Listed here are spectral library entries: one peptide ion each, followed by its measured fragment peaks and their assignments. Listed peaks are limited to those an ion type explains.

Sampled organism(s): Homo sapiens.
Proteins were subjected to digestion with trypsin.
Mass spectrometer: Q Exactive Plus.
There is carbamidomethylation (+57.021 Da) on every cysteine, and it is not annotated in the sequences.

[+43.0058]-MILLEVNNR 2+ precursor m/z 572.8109
BEGIN PEAKS
* 147.058 , 23 a1
* 175.054 , 100 b1
* 199.180 , 11 internal IL-CO
* 227.175 , 10 internal IL
* 260.144 , 3 a2
* 288.137 , 71 b2
* 386.177 , 3 y3-NH3
* 401.222 , 19 b3
* 403.205 , 12 y3
* 502.271 , 40 y4
* 631.314 , 59 y5
* 744.401 , 89 y6
* 857.483 , 57 y7
* 970.558 , 14 y8
END PEAKS
ID confidence: 0.90

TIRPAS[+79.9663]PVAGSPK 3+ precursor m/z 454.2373
BEGIN PEAKS
* 129.102 , 39 y1-H2O
* 147.112 , 12 y1
* 157.097 , 22 y3-H2O++
* 187.144 , 100 a2
* 197.127 , 27 b2-H2O
* 215.139 , 28 b2
* 226.154 , 22 y2-H2O
* 244.165 , 77 y2
* 353.204 , 64 b7-H3PO4++
* 371.238 , 29 b3
* 388.222 , 28 y4
* 441.246 , 13 y5-H2O
* 459.254 , 94 y5
* 524.795 , 50 y11-H3PO4++
* 558.325 , 39 y6
* 581.341 , 12 y12-H3PO4++
* 608.351 , 44 b6-H3PO4
END PEAKS
ID confidence: 0.99